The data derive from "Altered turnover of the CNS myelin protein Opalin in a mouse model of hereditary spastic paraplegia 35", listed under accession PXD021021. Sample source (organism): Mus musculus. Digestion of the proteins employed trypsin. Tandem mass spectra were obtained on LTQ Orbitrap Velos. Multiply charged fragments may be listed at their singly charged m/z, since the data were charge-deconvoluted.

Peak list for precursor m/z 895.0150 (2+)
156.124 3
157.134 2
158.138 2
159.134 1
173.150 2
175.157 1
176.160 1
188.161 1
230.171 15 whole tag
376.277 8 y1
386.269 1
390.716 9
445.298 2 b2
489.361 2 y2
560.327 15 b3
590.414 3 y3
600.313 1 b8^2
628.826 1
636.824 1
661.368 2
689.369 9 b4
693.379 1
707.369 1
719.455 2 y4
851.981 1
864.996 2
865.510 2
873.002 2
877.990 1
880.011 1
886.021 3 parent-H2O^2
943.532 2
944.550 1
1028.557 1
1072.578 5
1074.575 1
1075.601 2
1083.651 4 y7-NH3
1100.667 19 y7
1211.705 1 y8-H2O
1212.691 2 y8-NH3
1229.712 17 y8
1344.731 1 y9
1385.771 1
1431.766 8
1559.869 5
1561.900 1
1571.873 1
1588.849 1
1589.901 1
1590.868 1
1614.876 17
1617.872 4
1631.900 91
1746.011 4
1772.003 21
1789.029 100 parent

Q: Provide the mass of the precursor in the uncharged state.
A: 1788.015 Da [(m/z − 1.00728) × 2].

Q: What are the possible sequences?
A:
* SK[+229.1629]DEPQRETLK[+229.1629] [confident]